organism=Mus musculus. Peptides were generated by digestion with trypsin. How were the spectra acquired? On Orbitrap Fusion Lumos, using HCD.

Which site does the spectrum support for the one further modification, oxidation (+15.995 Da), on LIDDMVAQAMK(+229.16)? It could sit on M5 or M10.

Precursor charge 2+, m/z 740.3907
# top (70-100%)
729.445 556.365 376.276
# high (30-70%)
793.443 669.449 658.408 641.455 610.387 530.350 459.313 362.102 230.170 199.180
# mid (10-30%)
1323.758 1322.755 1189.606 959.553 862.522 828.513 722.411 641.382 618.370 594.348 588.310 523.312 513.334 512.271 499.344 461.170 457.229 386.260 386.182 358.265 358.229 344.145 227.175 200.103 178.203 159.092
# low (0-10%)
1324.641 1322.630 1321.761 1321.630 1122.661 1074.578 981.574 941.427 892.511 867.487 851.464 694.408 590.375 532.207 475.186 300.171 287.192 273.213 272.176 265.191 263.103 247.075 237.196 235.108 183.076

Putting the modification on M10 matches y3 at 594.348, y4 at 722.411 and y5 at 793.443; putting it on M5 does not. site: M10 | peptide: LIDDMVAQAM(+15.99)K(+229.16).

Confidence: confident
Assignments: y5-64 = 729.445; y1 = 376.276; cleaved tag = 230.170; y3-64 = 530.350; a2 = 199.180; y2-64 = 459.313; y5 = 793.443; y4-64 = 658.408; y6-64 = 828.513; y3 = 594.348; y4 = 722.411; b4 = 457.229; y9-64 = 1189.606; y2 = 523.312; b2 = 227.175; y1-18 = 358.265; y7-64 = 959.553; y6 = 892.511; y8-64 = 1074.578